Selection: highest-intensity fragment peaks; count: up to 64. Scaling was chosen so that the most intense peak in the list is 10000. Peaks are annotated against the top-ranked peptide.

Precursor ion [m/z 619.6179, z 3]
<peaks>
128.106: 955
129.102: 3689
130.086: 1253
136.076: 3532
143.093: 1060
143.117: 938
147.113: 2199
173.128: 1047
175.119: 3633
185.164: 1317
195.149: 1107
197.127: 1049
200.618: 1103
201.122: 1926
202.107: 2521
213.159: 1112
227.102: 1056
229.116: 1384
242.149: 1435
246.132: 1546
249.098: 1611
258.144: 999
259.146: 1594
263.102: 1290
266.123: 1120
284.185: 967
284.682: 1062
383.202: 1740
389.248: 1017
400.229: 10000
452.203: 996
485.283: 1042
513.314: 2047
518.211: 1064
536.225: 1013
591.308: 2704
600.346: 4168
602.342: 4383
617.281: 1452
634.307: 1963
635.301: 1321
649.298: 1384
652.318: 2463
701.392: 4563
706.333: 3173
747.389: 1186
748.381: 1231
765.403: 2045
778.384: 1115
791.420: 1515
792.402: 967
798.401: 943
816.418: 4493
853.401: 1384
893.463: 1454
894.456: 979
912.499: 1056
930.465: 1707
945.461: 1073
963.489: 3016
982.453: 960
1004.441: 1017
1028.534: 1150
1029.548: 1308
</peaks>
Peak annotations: no assignments
Hits: unassigned
Observed mass: 1855.832 Da

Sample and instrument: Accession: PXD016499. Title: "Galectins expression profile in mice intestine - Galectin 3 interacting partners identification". Organism(s): Mus musculus. Sample conditions: strain: C57BL/6; material: jejunum enterocytes. Proteins were proteolysed with trypsin. The technique used to fragment the peptides was HCD.